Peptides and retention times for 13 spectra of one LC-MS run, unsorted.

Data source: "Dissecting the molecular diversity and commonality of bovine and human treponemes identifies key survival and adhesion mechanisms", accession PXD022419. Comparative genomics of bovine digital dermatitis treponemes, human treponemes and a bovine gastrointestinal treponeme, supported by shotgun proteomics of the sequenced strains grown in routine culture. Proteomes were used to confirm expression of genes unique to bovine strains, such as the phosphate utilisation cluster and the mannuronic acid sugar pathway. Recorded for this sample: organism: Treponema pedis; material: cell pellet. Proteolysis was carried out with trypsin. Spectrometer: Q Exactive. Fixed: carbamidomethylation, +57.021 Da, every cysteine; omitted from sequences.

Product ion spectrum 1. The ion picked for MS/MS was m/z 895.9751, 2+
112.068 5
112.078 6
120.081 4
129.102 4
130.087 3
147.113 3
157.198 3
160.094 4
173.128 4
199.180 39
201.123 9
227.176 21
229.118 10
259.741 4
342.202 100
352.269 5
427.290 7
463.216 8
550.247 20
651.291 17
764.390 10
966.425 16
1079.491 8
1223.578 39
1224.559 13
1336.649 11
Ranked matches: {"LIDLIGSLSDLTSGSGDK": 0.99}
Peak assignments: y1 at 147.11, y5 at 463.22, y6 at 550.25, y7 at 651.29, y8 at 764.39, y10 at 966.43, y13 at 1223.58, y14 at 1336.65, b2 at 227.18, b3 at 342.20, y1-H2O at 129.10, y1-NH3 at 130.09, a2 at 199.18, internal SL-CO at 173.13, internal SL at 201.12, internal ID at 229.12
RT: 70.8 min

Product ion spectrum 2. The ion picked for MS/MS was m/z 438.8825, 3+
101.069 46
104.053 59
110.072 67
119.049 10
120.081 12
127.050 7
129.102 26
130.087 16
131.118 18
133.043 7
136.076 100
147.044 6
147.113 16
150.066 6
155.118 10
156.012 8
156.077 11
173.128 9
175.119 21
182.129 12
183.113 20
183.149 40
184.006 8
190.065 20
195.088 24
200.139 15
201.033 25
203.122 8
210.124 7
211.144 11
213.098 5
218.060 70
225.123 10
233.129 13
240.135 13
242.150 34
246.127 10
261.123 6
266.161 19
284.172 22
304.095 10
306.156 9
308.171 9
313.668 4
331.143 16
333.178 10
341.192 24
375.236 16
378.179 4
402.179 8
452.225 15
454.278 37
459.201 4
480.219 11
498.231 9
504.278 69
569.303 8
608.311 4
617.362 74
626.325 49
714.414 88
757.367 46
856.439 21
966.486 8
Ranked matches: {"GCIQVMGDLGHK": 0.99}
Peak assignments: y1 at 147.11, y2 at 284.17, y3 at 341.19, y4 at 454.28, y5 at 569.30, y6 at 626.33, y6++ at 313.67, y7 at 757.37, y8 at 856.44, b2 at 218.06, b3 at 331.14, b4 at 459.20, y1-H2O at 129.10, y1-NH3 at 130.09, y2-H2O at 266.16, y6-H2O at 608.31, y9-H2O at 966.49, a2 at 190.07, internal MGD at 304.10, internal LGH at 308.17, internal CIQ at 402.18, imm(M) at 104.05, imm(H) at 110.07, imm(C(cam)) at 133.04
Another precursor seems to contribute: YPIESLR (2+, m/z 439.24): y1 at 175.12, b2 at 261.12, y3 at 375.24, y4 at 504.28, y5 at 617.36, y6 at 714.41
RT: 34.1 min

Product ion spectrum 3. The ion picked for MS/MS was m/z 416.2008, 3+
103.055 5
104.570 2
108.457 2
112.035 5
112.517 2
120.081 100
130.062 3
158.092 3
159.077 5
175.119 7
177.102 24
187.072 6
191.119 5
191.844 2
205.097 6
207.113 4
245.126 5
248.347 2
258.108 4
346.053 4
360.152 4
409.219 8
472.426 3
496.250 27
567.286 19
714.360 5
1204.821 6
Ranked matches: {"GFADAAFASFSR": 0.99}
Peak assignments: y1 at 175.12, y3 at 409.22, y4 at 496.25, y5 at 567.29, y6 at 714.36, b2 at 205.10, y1-NH3 at 158.09, y2-NH3 at 245.13, a2 at 177.10, internal AS at 159.08, internal AD at 187.07, internal ADA at 258.11, imm(F) at 120.08
RT: 55.9 min

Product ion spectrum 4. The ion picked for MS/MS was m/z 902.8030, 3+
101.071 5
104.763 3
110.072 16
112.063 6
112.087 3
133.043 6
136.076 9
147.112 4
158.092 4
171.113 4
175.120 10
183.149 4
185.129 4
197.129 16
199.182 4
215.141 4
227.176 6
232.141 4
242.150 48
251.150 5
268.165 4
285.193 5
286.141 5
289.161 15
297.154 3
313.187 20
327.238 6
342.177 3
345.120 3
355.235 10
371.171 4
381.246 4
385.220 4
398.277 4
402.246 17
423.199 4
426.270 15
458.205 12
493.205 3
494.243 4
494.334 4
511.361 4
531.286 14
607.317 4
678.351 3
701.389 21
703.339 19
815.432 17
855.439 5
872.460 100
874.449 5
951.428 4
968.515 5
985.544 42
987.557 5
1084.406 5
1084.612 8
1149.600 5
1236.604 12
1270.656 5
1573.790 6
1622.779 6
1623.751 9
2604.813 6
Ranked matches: {"GALLALGDLHATMGDGEVIGNGIEIGGR": 0.99}
Peak assignments: y1 at 175.12, y2 at 232.14, y3 at 289.16, y4 at 402.25, y5 at 531.29, y7 at 701.39, y8 at 815.43, y9 at 872.46, y10 at 985.54, y11 at 1084.61, y13 at 1270.66, y16 at 1573.79, b3 at 242.15, b4 at 355.24, b5 at 426.27, b17 at 1622.78, y1-NH3 at 158.09, y4-NH3 at 385.22, y9-NH3 at 855.44, y10-NH3 at 968.52, a2 at 101.07, a4 at 327.24, a5 at 398.28, internal LG at 171.11, internal AL at 185.13, internal LL-CO at 199.18, internal LL at 227.18, internal LH at 251.15, internal LGD at 286.14, internal IGNG at 342.18, internal GDLH at 423.20, imm(H) at 110.07, imm(R-NH3) at 112.09
RT: 64.9 min

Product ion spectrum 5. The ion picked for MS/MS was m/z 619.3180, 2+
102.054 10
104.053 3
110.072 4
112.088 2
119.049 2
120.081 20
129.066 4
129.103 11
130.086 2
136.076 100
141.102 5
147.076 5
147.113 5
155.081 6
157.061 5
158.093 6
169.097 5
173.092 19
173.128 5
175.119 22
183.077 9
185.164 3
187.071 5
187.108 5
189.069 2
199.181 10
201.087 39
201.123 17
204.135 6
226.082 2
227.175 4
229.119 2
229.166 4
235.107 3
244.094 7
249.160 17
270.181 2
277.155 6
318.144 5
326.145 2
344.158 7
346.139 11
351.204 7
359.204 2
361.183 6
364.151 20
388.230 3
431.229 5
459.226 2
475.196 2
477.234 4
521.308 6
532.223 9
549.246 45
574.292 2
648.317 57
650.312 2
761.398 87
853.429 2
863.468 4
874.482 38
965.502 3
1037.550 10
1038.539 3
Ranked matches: {"EAYIIVGMGER": 0.99}
Peak assignments: y1 at 175.12, y3 at 361.18, y5 at 549.25, y6 at 648.32, y7 at 761.40, y8 at 874.48, y9 at 1037.55, b2 at 201.09, b3 at 364.15, b4 at 477.23, y1-NH3 at 158.09, y3-NH3 at 344.16, y4-NH3 at 475.20, y5-NH3 at 532.22, b2-H2O at 183.08, b3-H2O at 346.14, b4-H2O at 459.23, a1 at 102.05, a2 at 173.09, internal GE at 187.07, internal GM at 189.07, internal II-CO at 199.18, internal II at 227.18, internal AY at 235.11, internal YI-CO at 249.16, internal IVG at 270.18, internal YI at 277.16, imm(M) at 104.05, imm(R-NH3) at 112.09, imm(Y) at 136.08
RT: 46.6 min

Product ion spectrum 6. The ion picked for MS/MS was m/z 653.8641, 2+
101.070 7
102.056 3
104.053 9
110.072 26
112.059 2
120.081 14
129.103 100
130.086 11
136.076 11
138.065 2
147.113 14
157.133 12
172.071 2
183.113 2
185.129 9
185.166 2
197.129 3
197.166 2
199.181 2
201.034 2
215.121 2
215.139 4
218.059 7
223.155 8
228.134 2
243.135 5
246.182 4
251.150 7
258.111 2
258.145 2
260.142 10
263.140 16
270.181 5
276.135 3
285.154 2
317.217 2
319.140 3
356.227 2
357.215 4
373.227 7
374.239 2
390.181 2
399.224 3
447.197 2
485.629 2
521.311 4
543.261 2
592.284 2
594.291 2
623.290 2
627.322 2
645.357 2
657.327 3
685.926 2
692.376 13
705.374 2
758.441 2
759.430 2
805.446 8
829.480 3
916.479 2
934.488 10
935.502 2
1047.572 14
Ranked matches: {"MKLEIGNFQVK": 0.99}
Peak assignments: y1 at 147.11, y2 at 246.18, y3 at 374.24, y4 at 521.31, y6 at 692.38, y7 at 805.45, y8 at 934.49, y9 at 1047.57, b2 at 260.14, b3 at 373.23, y1-H2O at 129.10, y1-NH3 at 130.09, y3-H2O at 356.23, y3-NH3 at 357.22, y8-H2O at 916.48, parent-NH3++ at 645.36, internal IGN at 285.15, internal GNF at 319.14, internal GNFQ at 447.20, imm(Q) at 101.07, imm(E) at 102.06, imm(M) at 104.05, imm(F) at 120.08
RT: 44.8 min

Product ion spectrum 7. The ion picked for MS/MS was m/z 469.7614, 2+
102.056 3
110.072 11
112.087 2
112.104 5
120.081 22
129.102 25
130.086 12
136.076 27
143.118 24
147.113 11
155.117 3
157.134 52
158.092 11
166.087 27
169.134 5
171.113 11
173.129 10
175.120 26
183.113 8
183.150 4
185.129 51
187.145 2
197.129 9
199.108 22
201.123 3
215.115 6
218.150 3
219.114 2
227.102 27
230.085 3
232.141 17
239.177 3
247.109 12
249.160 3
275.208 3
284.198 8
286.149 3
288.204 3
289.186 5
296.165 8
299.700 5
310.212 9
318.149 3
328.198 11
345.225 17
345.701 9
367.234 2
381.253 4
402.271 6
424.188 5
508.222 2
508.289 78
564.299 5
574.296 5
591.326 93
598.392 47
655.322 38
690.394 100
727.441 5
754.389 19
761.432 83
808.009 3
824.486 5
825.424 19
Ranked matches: {"IAVM[Oxidation]YLGR": 0.99}
Peak assignments: y1 at 175.12, y2 at 232.14, y3 at 345.23, y4 at 508.29, y5 at 655.32, y6 at 754.39, y7 at 825.42, b2 at 185.13, b3 at 284.20, y1-NH3 at 158.09, y2-NH3 at 215.12, y3-NH3 at 328.20, y5-CH4SO at 591.33, y6-CH4SO at 690.39, y7-CH4SO at 761.43, b4-CH4SO at 367.23, a2 at 157.13, internal AVM[Oxidation] at 318.15, internal M[Oxidation]YL at 424.19, imm(R-NH3) at 112.09, imm(Y) at 136.08
RT: 36.2 min

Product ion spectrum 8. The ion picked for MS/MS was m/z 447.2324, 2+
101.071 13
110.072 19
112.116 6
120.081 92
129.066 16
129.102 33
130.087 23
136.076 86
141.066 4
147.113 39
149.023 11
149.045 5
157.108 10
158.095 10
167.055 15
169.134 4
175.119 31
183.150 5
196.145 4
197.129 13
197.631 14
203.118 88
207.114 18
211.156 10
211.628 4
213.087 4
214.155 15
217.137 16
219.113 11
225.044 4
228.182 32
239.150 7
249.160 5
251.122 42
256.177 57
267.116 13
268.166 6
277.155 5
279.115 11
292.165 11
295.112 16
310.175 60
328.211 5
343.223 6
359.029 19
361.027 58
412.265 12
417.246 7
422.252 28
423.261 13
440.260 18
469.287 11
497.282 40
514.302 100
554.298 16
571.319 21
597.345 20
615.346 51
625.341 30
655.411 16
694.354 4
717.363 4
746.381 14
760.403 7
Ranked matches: {"FMTPIER": 0.99}
Peak assignments: y1 at 175.12, y3 at 417.25, y4 at 514.30, y5 at 615.35, y6 at 746.38, b2 at 279.12, y1-H2O at 157.11, y1-NH3 at 158.10, y5-H2O at 597.35, a2 at 251.12, imm(F) at 120.08
RT: 34.8 min

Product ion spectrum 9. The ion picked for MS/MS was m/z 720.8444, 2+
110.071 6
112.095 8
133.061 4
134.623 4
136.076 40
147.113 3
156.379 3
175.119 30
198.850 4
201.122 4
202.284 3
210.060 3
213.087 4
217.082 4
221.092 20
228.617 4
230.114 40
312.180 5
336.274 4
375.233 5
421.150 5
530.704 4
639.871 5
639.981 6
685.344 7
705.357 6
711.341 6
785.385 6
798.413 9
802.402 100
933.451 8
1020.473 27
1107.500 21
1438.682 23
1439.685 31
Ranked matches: {"YGLSSMPSNESIR": 0.99}
Peak assignments: y1 at 175.12, y3 at 375.23, y6 at 705.36, y7 at 802.40, y8 at 933.45, y9 at 1020.47, y10 at 1107.50, b2 at 221.09, y7-NH3 at 785.39, internal LS at 201.12, internal ES at 217.08, imm(Y) at 136.08
RT: 38.5 min

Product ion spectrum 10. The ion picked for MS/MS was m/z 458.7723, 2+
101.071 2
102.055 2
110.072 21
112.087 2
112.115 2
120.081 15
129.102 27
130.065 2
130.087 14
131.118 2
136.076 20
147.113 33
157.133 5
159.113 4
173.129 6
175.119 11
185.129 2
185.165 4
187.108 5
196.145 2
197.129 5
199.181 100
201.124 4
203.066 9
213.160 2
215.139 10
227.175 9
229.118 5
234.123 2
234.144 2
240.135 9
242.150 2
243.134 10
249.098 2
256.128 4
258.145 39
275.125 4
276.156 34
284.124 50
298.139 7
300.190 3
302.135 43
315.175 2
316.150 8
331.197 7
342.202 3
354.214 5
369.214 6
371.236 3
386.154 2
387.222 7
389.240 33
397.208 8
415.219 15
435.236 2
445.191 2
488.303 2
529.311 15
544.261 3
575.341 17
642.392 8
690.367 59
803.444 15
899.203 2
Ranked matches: {"LIDSVIEK": 0.99}
Peak assignments: y1 at 147.11, y2 at 276.16, y3 at 389.24, y4 at 488.30, y5 at 575.34, y6 at 690.37, y7 at 803.44, b2 at 227.18, b3 at 342.20, y1-H2O at 129.10, y1-NH3 at 130.09, y2-H2O at 258.15, a2 at 199.18, internal SV-CO at 159.11, internal VI-CO at 185.17, internal SV at 187.11, internal ID-CO at 201.12, internal DS at 203.07, internal VI at 213.16, internal IE-CO at 215.14, internal ID at 229.12, internal IE at 243.13, internal DSV-H2O at 284.12, internal IDS-H2O at 298.14, internal SVI at 300.19, internal DSV at 302.14, internal IDS at 316.15, internal IDSV at 415.22, imm(E) at 102.06
RT: 34.1 min

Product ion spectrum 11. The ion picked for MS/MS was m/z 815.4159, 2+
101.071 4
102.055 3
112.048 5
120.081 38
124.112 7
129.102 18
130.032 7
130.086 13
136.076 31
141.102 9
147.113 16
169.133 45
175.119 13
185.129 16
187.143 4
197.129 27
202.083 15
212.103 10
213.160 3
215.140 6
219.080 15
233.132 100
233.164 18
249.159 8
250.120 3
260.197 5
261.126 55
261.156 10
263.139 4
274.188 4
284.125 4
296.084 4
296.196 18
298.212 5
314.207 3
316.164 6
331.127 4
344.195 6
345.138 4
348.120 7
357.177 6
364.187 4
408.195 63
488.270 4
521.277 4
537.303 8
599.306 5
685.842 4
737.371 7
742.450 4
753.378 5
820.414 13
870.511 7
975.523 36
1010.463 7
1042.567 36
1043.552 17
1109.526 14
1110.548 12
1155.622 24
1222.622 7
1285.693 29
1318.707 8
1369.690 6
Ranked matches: {"M[Oxidation]IFIVEQSENYIK": 0.99}
Peak assignments: y1 at 147.11, y2 at 260.20, y4 at 537.30, y6 at 753.38, y8 at 1010.46, y9 at 1109.53, y10 at 1222.62, y11 at 1369.69, b2 at 261.13, b3 at 408.20, b4 at 521.28, y1-H2O at 129.10, y1-NH3 at 130.09, b2-CH4SO at 197.13, b3-CH4SO at 344.20, a2 at 233.13, internal IV at 213.16, internal EQS at 345.14, internal VEQ at 357.18, imm(Q) at 101.07, imm(E) at 102.06, imm(F) at 120.08, imm(Y) at 136.08
RT: 52.3 min

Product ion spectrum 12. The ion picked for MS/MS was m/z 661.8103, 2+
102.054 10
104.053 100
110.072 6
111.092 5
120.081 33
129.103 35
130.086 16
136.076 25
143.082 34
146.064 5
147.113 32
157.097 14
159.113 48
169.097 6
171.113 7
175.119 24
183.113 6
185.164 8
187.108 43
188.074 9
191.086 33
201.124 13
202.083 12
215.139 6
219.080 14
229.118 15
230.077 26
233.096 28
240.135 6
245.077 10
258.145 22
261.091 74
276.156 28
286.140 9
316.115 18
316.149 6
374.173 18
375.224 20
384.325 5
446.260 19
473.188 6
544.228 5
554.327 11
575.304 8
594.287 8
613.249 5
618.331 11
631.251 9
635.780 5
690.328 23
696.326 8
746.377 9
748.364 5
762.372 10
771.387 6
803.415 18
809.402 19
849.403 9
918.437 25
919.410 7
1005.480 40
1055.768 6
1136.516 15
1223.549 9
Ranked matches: {"VSMSDLDEAVEK": 0.99}
Peak assignments: y1 at 147.11, y2 at 276.16, y3 at 375.22, y4 at 446.26, y5 at 575.30, y6 at 690.33, y7 at 803.42, y8 at 918.44, y9 at 1005.48, y10 at 1136.52, y11 at 1223.55, b2 at 187.11, y1-H2O at 129.10, y1-NH3 at 130.09, y2-H2O at 258.15, b2-H2O at 169.10, a2 at 159.11, internal AV at 171.11, internal SM-CO at 191.09, internal DL-CO at 201.12, internal SM at 219.08, internal DL at 229.12, internal DE at 245.08, internal DEA at 316.12, internal SDL at 316.15, internal DLDE at 473.19, imm(E) at 102.05, imm(M) at 104.05
RT: 43.2 min

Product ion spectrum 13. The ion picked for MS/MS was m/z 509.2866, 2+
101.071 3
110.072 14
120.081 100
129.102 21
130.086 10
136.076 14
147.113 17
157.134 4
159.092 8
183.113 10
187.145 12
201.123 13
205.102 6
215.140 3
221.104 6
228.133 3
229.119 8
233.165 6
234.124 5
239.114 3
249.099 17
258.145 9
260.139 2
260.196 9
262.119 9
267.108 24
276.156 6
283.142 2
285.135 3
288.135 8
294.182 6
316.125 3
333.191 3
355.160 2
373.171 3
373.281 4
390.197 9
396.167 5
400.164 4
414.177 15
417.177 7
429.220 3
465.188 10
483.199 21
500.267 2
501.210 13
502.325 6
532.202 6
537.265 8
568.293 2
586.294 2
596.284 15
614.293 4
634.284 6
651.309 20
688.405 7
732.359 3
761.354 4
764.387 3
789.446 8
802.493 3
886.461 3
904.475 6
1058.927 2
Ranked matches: {"LDTWELLK": 0.99}
Peak assignments: y1 at 147.11, y2 at 260.20, y3 at 373.28, y4 at 502.33, y5 at 688.41, y6 at 789.45, y7 at 904.48, b2 at 229.12, y1-H2O at 129.10, y1-NH3 at 130.09, y7-H2O at 886.46, a2 at 201.12, imm(W) at 159.09
Another precursor seems to contribute: EHFSIFINFNEK (3+, m/z 508.92): b2 at 267.11, y2 at 276.16, y3 at 390.20, b3 at 414.18, b4 at 501.21, y4 at 537.27, b5 at 614.29, y5 at 651.31
RT: 53.4 min